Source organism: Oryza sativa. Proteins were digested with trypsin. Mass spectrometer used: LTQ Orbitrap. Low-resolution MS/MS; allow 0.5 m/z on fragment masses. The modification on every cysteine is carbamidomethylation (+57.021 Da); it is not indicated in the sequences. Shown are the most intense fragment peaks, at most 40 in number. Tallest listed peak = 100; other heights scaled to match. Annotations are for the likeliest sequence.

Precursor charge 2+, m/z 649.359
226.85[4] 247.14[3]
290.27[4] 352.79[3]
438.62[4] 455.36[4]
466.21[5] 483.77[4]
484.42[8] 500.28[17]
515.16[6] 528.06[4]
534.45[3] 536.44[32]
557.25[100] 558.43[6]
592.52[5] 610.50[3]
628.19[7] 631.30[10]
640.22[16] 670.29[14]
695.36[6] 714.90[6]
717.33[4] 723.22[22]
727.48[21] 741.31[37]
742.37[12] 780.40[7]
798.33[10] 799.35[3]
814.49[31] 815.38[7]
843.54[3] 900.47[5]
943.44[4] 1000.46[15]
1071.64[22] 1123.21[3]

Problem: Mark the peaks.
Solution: y_2+ at 290.27, b_5-H2O+ at 466.21, b_5+ at 484.42, y_4+ at 500.28, y_11++ at 536.44, y_5+ at 557.25, y_5+ isotope at 558.43, b_7+ at 628.19, p-H2O++ at 640.22, y_6+ at 670.29, b_8-H2O+ at 723.22, y_7+ at 727.48, b_8+ at 741.31, b_8+ isotope at 742.37, b_9-H2O+ at 780.40, b_9+ at 798.33, b_9+ isotope at 799.35, y_8+ at 814.49, y_8+ isotope at 815.38, y_9+ at 943.44, y_10+ at 1000.46, y_11+ at 1071.64

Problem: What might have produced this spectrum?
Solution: LLAGESGIGPIDR
Estimated probability: 0.99

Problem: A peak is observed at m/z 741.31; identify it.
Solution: The ion observed at m/z 741.31 is b_8+. It represents the first 8 residues (LLAGESGI), charge 1+.